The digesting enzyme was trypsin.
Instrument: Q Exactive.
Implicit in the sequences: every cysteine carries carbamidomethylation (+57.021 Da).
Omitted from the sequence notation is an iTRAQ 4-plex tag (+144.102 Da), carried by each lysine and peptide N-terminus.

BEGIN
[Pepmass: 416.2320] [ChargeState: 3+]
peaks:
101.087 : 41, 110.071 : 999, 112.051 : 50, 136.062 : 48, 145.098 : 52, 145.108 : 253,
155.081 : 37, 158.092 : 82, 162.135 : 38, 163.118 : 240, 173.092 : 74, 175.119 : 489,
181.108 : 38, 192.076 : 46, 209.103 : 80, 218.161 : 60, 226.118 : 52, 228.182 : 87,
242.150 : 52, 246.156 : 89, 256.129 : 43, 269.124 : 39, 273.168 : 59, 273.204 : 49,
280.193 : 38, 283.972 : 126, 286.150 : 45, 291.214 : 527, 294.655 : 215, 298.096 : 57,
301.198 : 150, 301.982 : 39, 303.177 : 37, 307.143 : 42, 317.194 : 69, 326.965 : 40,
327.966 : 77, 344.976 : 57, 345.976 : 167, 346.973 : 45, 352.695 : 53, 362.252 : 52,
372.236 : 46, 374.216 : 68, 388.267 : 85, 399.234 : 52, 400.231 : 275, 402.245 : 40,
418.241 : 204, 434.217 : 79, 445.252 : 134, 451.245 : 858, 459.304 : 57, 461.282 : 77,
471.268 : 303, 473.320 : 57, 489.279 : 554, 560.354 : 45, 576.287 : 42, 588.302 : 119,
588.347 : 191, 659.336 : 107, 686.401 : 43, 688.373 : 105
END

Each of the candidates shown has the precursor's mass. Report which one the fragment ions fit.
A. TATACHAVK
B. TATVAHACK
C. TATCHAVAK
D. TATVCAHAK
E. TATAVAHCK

Candidate E. Matched b and y ions: 5 for A, 7 for B, 5 for C, 5 for D and 10 for E.

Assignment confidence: very high
Explained peaks:
110.071,Imm-H
451.245,y2
489.279,b4
291.214,y1
471.268,b4-H2O
400.231,b3-H2O
145.108,intact tag
294.655,y3++
418.241,b3
588.347,b5
588.302,y3
659.336,y4
246.156,b1
209.103,AH internal
434.217,y2-NH3
461.282,a4
173.092,AT internal
317.194,b2
218.161,a1
298.096,HC internal
145.098,AT-CO internal
242.150,AVA internal
273.204,y1-H2O
560.354,a5
181.108,AH-CO internal
155.081,AT-H2O internal